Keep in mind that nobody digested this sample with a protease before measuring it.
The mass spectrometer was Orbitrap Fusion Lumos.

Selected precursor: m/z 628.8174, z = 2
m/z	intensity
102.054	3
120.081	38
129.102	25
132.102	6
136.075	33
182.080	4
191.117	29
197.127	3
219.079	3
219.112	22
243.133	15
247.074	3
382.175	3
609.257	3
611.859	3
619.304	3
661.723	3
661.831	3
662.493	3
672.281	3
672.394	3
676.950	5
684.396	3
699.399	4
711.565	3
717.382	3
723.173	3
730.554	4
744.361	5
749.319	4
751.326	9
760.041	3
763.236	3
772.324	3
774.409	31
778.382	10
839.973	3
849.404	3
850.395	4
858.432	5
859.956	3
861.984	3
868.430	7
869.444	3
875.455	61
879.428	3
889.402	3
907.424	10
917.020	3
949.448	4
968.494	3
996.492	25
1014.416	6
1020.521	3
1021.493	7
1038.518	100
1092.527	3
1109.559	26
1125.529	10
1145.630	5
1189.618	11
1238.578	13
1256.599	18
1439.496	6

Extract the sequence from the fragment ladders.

With a charge of 2+, the precursor at m/z 628.8174 amounts to 1255.620 Da as a neutral molecule.

y series read C-terminus first; origin at water plus a proton (19.018):
y1 132.102: +113.084 = L/I
y(n) 717.382: +585.280 = residues not identified by this step
y(n) 774.409: +57.027 = G
y(n) 875.455: +101.046 = T
y(n) 1038.518: +163.063 = Y
y(n) 1109.559: +71.041 = A
Last y ion to whole peptide (MH+): 147.07 = F

Starting from a proton (1.007), the b series reads from the N-terminus:
b2 219.112: +218.105 = a gap consistent with A + F
b3 382.175: +163.063 = Y
b(n) 868.430: +486.255 = residues not identified by this step
b(n) 996.492: +128.062 = Q
b(n) 1125.529: +129.037 = E
Delta (MH+ - H2O - last b): 113.09 = L/I

b 868.430 plus y 717.382 differs from the neutral mass plus two protons by 328.18 = residues not identified by this step

These steps get as far as FAYTG<328.18>QEL, leaving the gaps open. Each L may be isoleucine.

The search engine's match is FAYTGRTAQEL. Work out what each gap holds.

The gap of 328.18 is RTA, calculated 328.186.
The peptide's calculated mass is 1255.620 Da.

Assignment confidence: secure, 99%
Fragment annotation: {"Imm-E": 102.05, "Imm-F": 120.08, "y1": 132.10, "Imm-Y": 136.08, "a2": 191.12, "b2": 219.11, "y2-H2O": 243.13, "b3": 382.18, "y6": 717.38, "y7": 774.41, "y8-NH3": 858.43, "b8": 868.43, "y8": 875.46, "a9": 968.49, "b9": 996.49, "y9-NH3": 1021.49, "y9": 1038.52, "y10-NH3": 1092.53, "y10": 1109.56, "b10": 1125.53}